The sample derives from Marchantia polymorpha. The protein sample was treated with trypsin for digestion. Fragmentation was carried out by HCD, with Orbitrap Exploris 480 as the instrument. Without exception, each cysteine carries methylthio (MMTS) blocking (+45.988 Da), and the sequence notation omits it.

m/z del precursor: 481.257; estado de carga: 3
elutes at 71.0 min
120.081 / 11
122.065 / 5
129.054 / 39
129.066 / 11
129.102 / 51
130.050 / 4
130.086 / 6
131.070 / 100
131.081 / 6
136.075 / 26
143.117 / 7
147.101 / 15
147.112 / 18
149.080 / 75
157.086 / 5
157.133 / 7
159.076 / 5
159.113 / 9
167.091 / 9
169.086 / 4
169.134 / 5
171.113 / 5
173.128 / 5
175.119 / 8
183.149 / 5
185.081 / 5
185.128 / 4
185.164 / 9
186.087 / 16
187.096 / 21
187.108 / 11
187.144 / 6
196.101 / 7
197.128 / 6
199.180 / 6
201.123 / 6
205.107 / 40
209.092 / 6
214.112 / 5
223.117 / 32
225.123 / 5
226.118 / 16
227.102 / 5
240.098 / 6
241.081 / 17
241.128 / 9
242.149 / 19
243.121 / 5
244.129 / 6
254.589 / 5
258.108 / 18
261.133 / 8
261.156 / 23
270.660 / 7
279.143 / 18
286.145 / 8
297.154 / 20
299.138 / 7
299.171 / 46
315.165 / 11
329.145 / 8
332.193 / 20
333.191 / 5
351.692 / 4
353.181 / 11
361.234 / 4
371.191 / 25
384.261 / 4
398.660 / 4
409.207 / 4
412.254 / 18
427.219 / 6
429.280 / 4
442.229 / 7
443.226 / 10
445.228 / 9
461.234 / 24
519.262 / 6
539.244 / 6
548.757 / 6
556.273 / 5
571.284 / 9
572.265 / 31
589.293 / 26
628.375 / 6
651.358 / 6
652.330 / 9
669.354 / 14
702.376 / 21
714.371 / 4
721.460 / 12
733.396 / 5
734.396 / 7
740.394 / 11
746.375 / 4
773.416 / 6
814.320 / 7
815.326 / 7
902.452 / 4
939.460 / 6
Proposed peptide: LGQLQEALQEANK
Confidence in the match: 0.99
Runners-up: n/a
Chemical formula: C61H104N18O22 | Theoretical neutral mass: 1440.7573 Da | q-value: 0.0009 | Taxon: Marchantia polymorpha
Ions assigned:
y1: 147.112
y2: 261.156
y2^2+: 131.081
y3: 332.193
y4: 461.234
y5: 589.293
y6: 702.376
y6^2+: 351.692
y7: 773.416
y8: 902.452
b2: 171.113
b3: 299.171
b4: 412.254
b6: 669.354
b7: 740.394
y1-H2O: 129.102
y1-NH3: 130.086
y2-NH3: 244.129
y3-NH3: 315.165
y4-H2O: 443.226
y5-H2O: 571.284
y5-NH3: 572.265
y5-H2O^2+: 286.145
b6-NH3: 652.330
a2: 143.117
a4: 384.261
internal QEA: 329.145
internal LQE-H2O: 353.181
internal LQE: 371.191
internal LQEA: 442.229